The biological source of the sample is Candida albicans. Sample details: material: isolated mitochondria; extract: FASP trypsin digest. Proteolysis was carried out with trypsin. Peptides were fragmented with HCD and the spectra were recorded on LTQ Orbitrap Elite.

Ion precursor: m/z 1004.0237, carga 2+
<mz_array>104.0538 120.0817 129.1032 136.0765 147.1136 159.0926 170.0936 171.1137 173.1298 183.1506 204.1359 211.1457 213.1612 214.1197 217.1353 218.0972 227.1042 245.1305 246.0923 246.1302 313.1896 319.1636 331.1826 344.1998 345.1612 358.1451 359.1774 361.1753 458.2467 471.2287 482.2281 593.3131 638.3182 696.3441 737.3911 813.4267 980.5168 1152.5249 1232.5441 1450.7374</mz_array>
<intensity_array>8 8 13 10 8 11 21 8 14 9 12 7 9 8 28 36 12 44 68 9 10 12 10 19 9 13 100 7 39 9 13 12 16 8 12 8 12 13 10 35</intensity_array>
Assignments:
y1+ 147.1136
y2+ 204.1359
y3+ 319.1636
y4+ 482.2281
y6+ 638.3182
y7+ 737.3911
y10+ 980.5168
y14+ 1450.7374
b2+ 246.0923
b3+ 359.1774
b4+ 458.2467
y1-H2O+ 129.1032
a2+ 218.0972
a3+ 331.1826
int(IG) 171.1137
int(IV) 213.1612
int(PE) 227.1042
int(MIV) 344.1998
int(PEM) 358.1451
int(PEMI) 471.2287
immonium M 104.0538
immonium Y 136.0765
Putative peptide: NMIVVPEMIGSVVGVYN[Deamidated]GK
Match confidence: 0.99
Error: +5.6 ppm
Explained intensity: 67%
Bonds covered: 11 of 18
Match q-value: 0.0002
Organism: Candida albicans
Measured neutral mass: 2006.033 Da